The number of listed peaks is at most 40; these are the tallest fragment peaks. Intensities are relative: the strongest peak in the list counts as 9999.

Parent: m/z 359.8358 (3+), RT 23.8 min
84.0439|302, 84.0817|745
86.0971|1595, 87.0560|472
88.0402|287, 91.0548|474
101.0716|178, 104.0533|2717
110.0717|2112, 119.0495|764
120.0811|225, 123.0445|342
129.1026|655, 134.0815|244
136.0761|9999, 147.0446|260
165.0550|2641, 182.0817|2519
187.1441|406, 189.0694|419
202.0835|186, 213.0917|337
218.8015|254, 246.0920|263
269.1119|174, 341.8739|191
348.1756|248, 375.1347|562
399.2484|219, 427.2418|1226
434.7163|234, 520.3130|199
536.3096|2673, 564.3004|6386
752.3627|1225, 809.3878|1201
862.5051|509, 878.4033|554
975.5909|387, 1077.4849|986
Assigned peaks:
ion	m/z
imm. N	87.0560
imm. M	104.0533
imm. H	110.0717
b2-NH3 2+	120.0811
imm. Y	136.0761
y1	182.0817
MG internal	189.0694
GGS internal	202.0835
MGG internal	246.0920
y2	269.1119
b6 2+	348.1756
a4	399.2484
b4	427.2418
a5	536.3096
b5	564.3004
b7	752.3627
b8	809.3878
b9-H2O	878.4033
precursor	1077.4849
Top hit: RVNGHMGGSY [confident, 99%]
PTMs: none
Chemical formula: C44H68N16O14S
Share of listed intensity explained: 75%
Cleavages seen: 6 of 9
From protein: Ceramide synthase 5 (CERS5, Q8N5B7)
Location: 379-388
Protein's organism: Homo sapiens

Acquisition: Origin (species): Homo sapiens. Recorded for this sample: extract: MHC class I immunoprecipitated peptides. The samples were not digested with a protease. Measurements were performed with orbitrap as the instrument.